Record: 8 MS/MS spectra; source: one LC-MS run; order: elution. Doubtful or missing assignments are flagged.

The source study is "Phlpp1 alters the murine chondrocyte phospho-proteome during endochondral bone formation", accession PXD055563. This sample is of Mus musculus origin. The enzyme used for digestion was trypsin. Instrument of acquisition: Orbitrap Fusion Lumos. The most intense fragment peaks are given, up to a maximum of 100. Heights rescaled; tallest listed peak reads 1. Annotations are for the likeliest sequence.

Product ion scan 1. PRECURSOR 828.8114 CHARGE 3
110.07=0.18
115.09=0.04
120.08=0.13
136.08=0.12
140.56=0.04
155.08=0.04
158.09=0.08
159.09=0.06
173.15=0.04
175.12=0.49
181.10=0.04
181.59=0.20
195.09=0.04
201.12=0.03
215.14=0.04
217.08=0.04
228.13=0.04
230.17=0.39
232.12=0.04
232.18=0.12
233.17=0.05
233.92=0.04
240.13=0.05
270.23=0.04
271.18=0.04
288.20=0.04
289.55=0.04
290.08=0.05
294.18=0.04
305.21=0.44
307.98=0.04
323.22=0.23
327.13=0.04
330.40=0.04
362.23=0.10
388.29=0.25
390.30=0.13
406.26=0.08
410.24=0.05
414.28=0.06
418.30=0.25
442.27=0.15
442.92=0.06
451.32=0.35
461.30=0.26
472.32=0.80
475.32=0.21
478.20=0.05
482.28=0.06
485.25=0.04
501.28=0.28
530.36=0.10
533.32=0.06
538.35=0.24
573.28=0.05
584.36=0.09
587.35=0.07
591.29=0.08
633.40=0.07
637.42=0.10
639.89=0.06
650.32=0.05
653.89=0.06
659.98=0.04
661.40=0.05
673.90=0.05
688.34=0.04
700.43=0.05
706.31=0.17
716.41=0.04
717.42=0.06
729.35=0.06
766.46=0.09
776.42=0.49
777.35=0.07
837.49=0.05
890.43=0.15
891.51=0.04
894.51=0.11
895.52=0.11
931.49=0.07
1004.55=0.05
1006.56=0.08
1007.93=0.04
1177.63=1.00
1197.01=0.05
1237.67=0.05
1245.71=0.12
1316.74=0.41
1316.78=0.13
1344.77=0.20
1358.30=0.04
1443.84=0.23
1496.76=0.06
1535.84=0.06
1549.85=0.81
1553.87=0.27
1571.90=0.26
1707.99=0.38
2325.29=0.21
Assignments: {"175.12": "y1+", "288.20": "y2+", "472.32": "y4+", "587.35": "y5+", "294.18": "y5++", "700.43": "y6+", "837.49": "y7+", "894.51": "y8+", "1177.63": "y11+", "1004.55": "y15++", "418.30": "b1+", "475.32": "b2+", "661.40": "b3+", "776.42": "b4+", "158.09": "y1-NH3+", "271.18": "y2-NH3+", "390.30": "a1+", "633.40": "a3+", "478.20": "int(PGEGH)", "591.29": "int(PGEGHL)", "110.07": "imm. H", "159.09": "imm. W", "305.21": "tag ion", "895.52": "y8+ isotope"}
Ranking:
#1 [TMTpro]-LGWDPK[TMTpro]PGEGHLDALLR with an M+2 precursor | 0.99
PTMs: a TMTpro tag on the N-terminus and a TMTpro tag on K6
Bond coverage: 12 of 16
Taxon: Mus musculus
Neutral mass: 2483.412 Da (M+2 peak)
Order not shown by the fragments: P5-K6, P7-E9, A14-L15

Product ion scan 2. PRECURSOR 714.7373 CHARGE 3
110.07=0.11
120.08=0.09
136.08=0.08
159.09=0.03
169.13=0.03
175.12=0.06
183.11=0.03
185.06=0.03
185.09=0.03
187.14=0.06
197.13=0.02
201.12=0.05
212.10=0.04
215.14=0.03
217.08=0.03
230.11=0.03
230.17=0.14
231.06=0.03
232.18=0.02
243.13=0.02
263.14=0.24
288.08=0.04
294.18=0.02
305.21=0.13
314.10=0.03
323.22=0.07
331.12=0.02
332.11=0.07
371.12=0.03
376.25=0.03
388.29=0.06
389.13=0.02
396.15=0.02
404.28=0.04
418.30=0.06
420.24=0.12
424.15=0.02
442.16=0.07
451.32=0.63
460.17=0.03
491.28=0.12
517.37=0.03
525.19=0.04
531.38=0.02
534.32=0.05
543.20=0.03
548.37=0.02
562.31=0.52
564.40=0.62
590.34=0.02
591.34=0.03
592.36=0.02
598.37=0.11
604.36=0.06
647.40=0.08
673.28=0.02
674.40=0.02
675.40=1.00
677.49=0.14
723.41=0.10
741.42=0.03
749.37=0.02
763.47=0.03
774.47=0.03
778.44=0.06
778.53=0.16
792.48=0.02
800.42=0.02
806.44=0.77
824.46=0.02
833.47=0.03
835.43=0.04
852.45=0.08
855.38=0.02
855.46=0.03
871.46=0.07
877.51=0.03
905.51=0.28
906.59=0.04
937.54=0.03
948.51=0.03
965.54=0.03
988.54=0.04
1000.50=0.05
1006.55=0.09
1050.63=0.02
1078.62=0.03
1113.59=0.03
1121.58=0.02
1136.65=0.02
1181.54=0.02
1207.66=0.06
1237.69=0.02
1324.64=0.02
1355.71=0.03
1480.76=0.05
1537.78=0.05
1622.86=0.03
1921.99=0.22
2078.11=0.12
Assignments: {"451.32": "y1+", "564.40": "y2+", "677.49": "y3+", "778.53": "y4+", "906.59": "y6+", "1136.65": "y8+", "1237.69": "y9+", "420.24": "b1+", "491.28": "b2+", "562.31": "b3+", "675.40": "b4+", "806.44": "b5+", "905.51": "b6+", "1006.55": "b7+", "1121.58": "b8+", "988.54": "b7-H2O+", "534.32": "a3+", "647.40": "a4+", "778.44": "a5+", "877.51": "a6+", "183.11": "int(VT-H2O)", "187.14": "int(TI-CO)", "197.13": "int(TI-H2O)", "201.12": "int(VT)", "212.10": "int(GAT-H2O)", "215.14": "int(TI)", "217.08": "int(TN[Deamidated])", "230.11": "int(GAT)", "231.06": "int(N[Deamidated]D)", "288.08": "int(N[Deamidated]DG)", "314.10": "int(TN[Deamidated]D-H2O)", "332.11": "int(TN[Deamidated]D)", "389.13": "int(TN[Deamidated]DG)", "305.21": "tag ion"}
Ranking:
#1 [TMTpro]-DAALMVTN[Deamidated]DGATILK[TMTpro] | 0.99
PTMs: a TMTpro tag on the N-terminus, deamidation on N8 and a TMTpro tag on K15
Error: +0.1 ppm
Bond coverage: 13 of 14
Taxon: Mus musculus
Neutral mass: 2141.190 Da
Order not shown by the fragments: G10-A11

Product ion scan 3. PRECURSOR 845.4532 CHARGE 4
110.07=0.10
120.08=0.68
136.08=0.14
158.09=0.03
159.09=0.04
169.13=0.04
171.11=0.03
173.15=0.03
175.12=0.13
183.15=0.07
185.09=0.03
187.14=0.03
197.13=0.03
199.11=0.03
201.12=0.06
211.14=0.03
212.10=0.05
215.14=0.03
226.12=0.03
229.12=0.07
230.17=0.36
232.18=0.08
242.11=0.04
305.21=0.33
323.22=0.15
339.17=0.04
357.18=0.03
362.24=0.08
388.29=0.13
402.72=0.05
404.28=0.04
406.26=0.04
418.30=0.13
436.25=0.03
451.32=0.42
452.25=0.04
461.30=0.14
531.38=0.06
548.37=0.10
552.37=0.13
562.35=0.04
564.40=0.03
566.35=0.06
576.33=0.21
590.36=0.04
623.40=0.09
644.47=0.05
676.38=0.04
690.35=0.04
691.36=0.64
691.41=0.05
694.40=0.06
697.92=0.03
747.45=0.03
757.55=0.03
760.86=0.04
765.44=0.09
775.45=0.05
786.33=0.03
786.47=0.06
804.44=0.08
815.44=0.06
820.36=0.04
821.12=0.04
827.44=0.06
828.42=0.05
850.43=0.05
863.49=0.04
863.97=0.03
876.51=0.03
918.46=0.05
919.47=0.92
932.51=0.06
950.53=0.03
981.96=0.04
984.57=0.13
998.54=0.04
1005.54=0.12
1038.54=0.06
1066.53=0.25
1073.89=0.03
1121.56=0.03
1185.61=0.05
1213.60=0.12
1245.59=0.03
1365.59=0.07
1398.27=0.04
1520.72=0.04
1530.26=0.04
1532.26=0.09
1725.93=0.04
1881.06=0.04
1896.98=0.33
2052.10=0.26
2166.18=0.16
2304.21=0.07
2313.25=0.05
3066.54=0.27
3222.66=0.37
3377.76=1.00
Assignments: {"451.32": "y1+", "552.37": "y2+", "623.40": "y3+", "786.47": "y4+", "984.57": "y6+", "998.54": "y12++", "2166.18": "y14+", "2313.25": "y15+", "362.24": "b1+", "461.30": "b2+", "576.33": "b3+", "691.36": "b4+", "804.44": "b5+", "919.47": "b6+", "1066.53": "b7+", "1213.60": "b8+", "1520.72": "b11+", "1038.54": "a7+", "1185.61": "a8+", "120.08": "imm. F", "136.08": "imm. Y", "305.21": "tag ion"}
Ranking:
#1 [TMTpro]-GVDDLDFFIGDEAIEK[TMTpro]PTYATK[TMTpro] and a sodium ion in place of a proton (+21.982 Da), position not fixed by the fragments | 0.90
Taxon: Mus musculus
Neutral mass: 3377.784 Da

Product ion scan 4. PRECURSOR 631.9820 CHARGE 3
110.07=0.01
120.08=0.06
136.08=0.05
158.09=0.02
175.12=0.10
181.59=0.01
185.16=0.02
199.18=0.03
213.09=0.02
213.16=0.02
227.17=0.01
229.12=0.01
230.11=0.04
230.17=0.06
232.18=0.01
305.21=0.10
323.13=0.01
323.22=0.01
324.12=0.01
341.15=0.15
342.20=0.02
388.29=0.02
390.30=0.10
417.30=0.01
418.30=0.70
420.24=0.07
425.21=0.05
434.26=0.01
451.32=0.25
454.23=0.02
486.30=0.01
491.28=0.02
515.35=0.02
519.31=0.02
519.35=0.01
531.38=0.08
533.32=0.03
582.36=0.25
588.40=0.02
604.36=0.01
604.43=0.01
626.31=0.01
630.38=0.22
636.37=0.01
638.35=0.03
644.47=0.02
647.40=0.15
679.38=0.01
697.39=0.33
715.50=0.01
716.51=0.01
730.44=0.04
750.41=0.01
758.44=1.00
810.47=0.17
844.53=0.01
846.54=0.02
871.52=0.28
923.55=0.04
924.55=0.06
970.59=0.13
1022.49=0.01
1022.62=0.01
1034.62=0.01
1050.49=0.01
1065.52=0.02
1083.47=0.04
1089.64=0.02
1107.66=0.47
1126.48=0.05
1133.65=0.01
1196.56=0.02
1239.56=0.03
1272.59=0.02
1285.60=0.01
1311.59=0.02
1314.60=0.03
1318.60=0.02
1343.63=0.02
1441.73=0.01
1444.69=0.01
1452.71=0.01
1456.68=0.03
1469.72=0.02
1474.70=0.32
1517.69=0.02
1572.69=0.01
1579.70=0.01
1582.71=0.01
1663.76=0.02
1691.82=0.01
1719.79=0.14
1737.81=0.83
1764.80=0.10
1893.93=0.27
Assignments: nothing assigned
Ranking: unassigned
Neutral mass: 1892.924 Da

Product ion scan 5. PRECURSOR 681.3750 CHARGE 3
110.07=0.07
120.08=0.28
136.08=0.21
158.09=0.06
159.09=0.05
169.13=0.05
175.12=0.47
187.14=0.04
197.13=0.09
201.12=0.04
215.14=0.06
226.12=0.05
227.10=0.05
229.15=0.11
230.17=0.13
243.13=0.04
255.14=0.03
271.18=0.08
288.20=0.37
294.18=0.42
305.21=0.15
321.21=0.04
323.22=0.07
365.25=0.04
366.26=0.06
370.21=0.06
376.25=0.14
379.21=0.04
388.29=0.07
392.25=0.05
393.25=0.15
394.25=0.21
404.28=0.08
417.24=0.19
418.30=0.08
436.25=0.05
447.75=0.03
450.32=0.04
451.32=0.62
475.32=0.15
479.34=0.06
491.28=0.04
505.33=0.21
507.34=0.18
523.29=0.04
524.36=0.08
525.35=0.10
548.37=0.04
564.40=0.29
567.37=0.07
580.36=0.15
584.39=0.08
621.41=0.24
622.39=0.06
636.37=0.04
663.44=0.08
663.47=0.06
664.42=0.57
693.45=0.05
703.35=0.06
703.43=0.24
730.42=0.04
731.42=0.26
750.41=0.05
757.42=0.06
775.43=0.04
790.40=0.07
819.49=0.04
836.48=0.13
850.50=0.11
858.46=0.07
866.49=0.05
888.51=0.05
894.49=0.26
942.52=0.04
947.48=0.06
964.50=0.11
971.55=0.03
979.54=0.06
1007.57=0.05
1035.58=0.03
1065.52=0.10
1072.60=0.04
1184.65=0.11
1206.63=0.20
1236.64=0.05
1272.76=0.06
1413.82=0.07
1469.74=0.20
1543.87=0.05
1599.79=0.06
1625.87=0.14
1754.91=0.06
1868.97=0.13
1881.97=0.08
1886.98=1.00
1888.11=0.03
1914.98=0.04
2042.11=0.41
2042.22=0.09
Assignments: {"175.12": "y1+", "288.20": "y2+", "417.24": "y3+", "942.52": "y8+", "1184.65": "y10+", "376.25": "b1+", "475.32": "b2+", "622.39": "b3+", "858.46": "b5+", "971.55": "b6+", "1625.87": "b12+", "1754.91": "b13+", "158.09": "y1-NH3+", "271.18": "y2-NH3+", "2042.11": "prec+", "120.08": "imm. F", "305.21": "tag ion"}
Ranking:
#1 [TMTpro]-AVFVDLEPTVIDEIR, carrying a sodium ion in place of a proton (+21.982 Da) at an undetermined site | 0.90
Taxon: Mus musculus
Neutral mass: 2041.103 Da

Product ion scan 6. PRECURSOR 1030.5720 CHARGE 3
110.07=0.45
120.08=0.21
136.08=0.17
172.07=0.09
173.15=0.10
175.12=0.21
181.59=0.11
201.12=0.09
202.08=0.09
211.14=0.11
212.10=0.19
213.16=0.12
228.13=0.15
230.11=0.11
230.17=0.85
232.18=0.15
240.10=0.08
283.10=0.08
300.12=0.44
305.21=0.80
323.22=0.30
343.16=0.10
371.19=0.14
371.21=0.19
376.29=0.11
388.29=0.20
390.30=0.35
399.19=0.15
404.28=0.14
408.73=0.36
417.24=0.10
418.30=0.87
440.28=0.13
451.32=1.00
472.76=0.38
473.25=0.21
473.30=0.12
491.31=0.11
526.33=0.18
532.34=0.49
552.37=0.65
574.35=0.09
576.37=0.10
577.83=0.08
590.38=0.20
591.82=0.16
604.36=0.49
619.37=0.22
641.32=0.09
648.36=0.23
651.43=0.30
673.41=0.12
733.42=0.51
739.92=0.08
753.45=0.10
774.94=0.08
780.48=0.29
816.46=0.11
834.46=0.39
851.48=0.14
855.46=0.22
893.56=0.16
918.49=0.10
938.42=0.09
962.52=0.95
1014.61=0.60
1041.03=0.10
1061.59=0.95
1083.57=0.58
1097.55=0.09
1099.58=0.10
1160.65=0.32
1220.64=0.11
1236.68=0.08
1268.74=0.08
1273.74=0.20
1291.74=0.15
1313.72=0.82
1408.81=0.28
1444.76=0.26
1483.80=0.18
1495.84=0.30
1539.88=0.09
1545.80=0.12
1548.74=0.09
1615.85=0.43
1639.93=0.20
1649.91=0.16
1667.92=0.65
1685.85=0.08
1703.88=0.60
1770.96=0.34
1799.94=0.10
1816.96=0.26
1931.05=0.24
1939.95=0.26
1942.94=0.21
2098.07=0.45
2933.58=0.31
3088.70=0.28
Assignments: {"451.32": "y1+", "552.37": "y2+", "651.43": "y3+", "780.48": "y4+", "893.56": "y5+", "1313.72": "y9+", "1444.76": "y10+", "1545.80": "y11+", "1703.88": "y13+", "1816.96": "y14+", "418.30": "b1+", "532.34": "b2+", "619.37": "b3+", "733.42": "b4+", "834.46": "b5+", "962.52": "b6+", "1061.59": "b7+", "1160.65": "b8+", "1273.74": "b9+", "2098.07": "b17+", "648.36": "y9-H2O++", "1685.85": "y13-H2O+", "1799.94": "y14-NH3+", "816.46": "b5-H2O+", "390.30": "a1+", "201.12": "int(LS)", "202.08": "int(NS)", "212.10": "int(TQ-H2O)", "213.16": "int(VL)", "228.13": "int(QV)", "230.11": "int(TQ)", "305.21": "tag ion"}
Ranking:
#1 [TMTpro]-LNSNTQVVLLSATMPSDVLEVTK[TMTpro] with a sodium ion in place of a proton (+21.982 Da); the site is not settled | 0.90
Taxon: Mus musculus
Neutral mass: 3088.694 Da

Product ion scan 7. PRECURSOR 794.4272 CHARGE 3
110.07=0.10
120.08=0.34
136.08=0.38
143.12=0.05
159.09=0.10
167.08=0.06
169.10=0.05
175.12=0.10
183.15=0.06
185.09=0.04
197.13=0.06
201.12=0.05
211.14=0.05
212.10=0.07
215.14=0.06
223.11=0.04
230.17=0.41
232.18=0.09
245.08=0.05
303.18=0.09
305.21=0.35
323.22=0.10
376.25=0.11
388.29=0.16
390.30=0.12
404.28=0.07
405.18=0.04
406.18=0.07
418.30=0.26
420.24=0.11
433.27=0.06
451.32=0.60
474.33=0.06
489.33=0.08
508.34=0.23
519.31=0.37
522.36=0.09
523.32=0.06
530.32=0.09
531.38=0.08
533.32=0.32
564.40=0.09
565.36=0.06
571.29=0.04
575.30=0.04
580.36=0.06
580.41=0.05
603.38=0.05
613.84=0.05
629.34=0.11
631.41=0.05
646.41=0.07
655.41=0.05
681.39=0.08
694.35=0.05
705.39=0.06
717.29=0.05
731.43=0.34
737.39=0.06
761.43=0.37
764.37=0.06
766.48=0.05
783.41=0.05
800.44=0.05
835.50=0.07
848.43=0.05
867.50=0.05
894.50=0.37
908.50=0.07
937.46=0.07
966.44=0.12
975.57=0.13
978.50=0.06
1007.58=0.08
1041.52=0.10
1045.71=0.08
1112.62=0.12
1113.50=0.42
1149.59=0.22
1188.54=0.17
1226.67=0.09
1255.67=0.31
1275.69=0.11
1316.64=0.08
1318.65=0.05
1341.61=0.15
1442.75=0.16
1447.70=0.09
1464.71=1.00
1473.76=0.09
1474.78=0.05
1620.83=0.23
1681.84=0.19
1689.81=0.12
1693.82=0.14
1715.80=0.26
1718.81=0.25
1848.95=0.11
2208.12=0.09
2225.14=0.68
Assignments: {"451.32": "y1+", "508.34": "y2+", "1149.59": "y7+", "575.30": "y7++", "1473.76": "y10+", "737.39": "y10++", "1620.83": "y11+", "1848.95": "y13+", "418.30": "b1+", "533.32": "b2+", "646.41": "b3+", "761.43": "b4+", "908.50": "b5+", "1474.78": "b10-H2O+", "390.30": "a1+", "120.08": "imm. F", "136.08": "imm. Y", "305.21": "tag ion"}
Ranking:
#1 [TMTpro]-LDLDFPNLPYLMDGK[TMTpro] and a sodium ion in place of a proton (+21.982 Da), position not fixed by the fragments | 0.90
Taxon: Mus musculus
Neutral mass: 2380.260 Da

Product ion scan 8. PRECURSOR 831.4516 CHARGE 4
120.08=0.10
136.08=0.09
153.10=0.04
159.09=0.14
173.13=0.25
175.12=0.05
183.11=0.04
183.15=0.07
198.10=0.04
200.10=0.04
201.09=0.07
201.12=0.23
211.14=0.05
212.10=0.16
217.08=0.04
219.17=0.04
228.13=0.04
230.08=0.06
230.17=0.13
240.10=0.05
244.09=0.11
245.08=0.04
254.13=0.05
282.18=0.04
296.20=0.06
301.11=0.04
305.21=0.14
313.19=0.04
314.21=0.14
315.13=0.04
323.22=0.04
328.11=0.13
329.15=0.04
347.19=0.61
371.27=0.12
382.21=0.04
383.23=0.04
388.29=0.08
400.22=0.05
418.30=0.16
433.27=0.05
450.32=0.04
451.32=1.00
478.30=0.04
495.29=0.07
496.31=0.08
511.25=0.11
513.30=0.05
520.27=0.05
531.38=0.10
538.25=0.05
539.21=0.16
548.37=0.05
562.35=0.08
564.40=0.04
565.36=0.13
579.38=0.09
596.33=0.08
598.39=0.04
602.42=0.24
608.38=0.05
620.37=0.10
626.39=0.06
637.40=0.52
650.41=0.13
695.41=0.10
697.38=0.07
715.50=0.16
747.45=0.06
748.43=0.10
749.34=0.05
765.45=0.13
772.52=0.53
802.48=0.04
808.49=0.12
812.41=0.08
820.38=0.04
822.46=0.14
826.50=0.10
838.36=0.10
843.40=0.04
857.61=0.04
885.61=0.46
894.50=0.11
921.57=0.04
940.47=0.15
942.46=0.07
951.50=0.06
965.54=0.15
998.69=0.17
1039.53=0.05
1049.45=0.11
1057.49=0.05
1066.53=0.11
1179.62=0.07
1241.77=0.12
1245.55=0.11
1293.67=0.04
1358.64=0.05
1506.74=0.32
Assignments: {"451.32": "y1+", "637.40": "y2+", "765.45": "y3+", "383.23": "y3++", "894.50": "y4+", "965.54": "y5+", "1179.62": "y7+", "1293.67": "y8+", "201.12": "b2+", "314.21": "b3+", "826.50": "b8+", "620.37": "y2-NH3+", "747.45": "y3-H2O+", "748.43": "y3-NH3+", "942.46": "y14-H2O++", "183.11": "b2-H2O+", "296.20": "b3-H2O+", "496.31": "b5-H2O+", "808.49": "b8-H2O+", "921.57": "b9-H2O+", "173.13": "a2+", "282.18": "int(PLA)", "301.11": "int(AND)", "313.19": "int(IQA)", "328.11": "int(PDD)", "329.15": "int(NDV)", "400.22": "int(SIQA)", "511.25": "int(PLAND)", "538.25": "int(PDDPL)", "539.21": "int(PNPDD)", "159.09": "imm. W", "305.21": "tag ion"}
Ranking:
#1 TVLLSIQALLSAPNPDDPLANDVAEQWK[TMTpro] | 0.90
PTMs: a TMTpro tag on K28
Error: -0.2 ppm
Bond coverage: 10 of 27
Taxon: Mus musculus
Neutral mass: 3321.777 Da
Order not shown by the fragments: T1-V2, L4-A8, L9-A20, D22-V23